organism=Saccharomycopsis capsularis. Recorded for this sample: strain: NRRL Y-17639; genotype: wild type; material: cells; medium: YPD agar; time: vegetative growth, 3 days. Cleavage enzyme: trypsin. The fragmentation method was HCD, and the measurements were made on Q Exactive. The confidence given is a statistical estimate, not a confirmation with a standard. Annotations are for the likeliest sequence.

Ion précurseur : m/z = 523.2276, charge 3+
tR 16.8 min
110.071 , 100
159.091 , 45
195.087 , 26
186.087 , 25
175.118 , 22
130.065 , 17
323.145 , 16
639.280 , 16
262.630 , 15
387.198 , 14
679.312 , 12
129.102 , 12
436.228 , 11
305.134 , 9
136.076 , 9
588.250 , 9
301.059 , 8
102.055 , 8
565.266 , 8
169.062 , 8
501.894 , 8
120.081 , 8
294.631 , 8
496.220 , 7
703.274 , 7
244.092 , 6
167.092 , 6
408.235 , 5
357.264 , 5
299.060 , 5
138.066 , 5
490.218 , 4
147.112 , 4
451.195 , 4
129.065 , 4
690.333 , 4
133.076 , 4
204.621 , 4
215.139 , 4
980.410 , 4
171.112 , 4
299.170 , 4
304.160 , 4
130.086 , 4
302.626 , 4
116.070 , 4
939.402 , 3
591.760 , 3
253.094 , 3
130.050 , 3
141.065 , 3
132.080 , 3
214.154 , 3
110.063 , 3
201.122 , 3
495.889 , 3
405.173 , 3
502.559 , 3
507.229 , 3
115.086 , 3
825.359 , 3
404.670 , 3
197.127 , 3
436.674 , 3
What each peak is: y1 +R at 175.12 | y2 +E at 304.16 | y3 +M[Oxidation] at 451.20 | y4 +H at 588.25 | y4^2 at 294.63 | y5 +D at 703.27 | b2 +HG at 195.09 | b3 +Q at 323.15 | b4 +I at 436.23 | b5 +E at 565.27 | b6 +N at 679.31 | b8 +WD at 980.41 | y3-64 at 387.20 | y4-64^2 at 262.63 | y5-64 at 639.28 | y6-64 at 825.36 | y6-17^2 at 436.67 | y7-64 at 939.40 | b3-18 at 305.13 | a2 at 167.09 | a4 at 408.24 | p-64^3 at 501.89 | internal GQ at 186.09 | internal EN at 244.09 | internal DH at 253.09 | internal GQI at 299.17 | imm E at 102.06 | imm H at 110.07 | imm W at 159.09
Potential peptides: {"HGQIENWDHM[Oxidation]ER": "very strong, 99%"}
Explained intensity: 70%
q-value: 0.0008
From protein: Actin-related protein 3 (DASC09_028270, A0AAV5QL51)
Order not shown by the fragments: H1-G2